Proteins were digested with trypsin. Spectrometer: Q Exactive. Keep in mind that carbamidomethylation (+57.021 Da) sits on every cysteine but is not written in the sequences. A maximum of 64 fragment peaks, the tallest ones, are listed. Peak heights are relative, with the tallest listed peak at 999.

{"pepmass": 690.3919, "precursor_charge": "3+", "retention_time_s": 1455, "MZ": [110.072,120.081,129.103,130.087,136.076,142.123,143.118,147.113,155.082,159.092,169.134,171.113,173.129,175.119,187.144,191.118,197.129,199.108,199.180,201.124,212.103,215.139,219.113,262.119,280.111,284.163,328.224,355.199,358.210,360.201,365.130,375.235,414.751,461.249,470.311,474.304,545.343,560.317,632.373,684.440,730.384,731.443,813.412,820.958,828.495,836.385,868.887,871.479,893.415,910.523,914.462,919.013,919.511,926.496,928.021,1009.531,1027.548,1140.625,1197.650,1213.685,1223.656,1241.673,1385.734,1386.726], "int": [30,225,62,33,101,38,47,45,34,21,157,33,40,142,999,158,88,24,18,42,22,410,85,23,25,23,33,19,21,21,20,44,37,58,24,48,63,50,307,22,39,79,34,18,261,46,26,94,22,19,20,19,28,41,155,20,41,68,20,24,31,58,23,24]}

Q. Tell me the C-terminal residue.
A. R, arginine.

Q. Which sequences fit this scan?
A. TLLTVRPETETPVSAVSIR (confident, 99%)

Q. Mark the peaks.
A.
y1 175.119
y3 375.235
y4 474.304
y5 545.343
y6 632.373
y7 731.443
y8 828.495
y8^2 414.751
y13 1385.734
y15^2 820.958
y16^2 871.479
y17^2 928.021
b2 215.139
b3 328.224
b6 684.440
b10 1140.625
b11 1241.673
y3-17 358.210
y17-18^2 919.013
y17-17^2 919.511
b2-18 197.129
b11-18 1223.656
a2 187.144
a11 1213.685
AV-28 internal 143.118
AV internal 171.113
TV-28 internal 173.129
TP internal 199.108
TV internal 201.124
PVS internal 284.163
PVSA internal 355.199
LTVR internal 470.311
y13 13C 1386.726

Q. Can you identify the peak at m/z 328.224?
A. m/z 328.224: b3, the first 3 residues (TLL), charge 1+.

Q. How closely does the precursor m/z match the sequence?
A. m/z (calc) = 690.3915; error = +0.5 ppm.

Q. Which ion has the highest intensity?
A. m/z 187.144 is a2: the first 2 residues (TL), charge 1+, minus CO.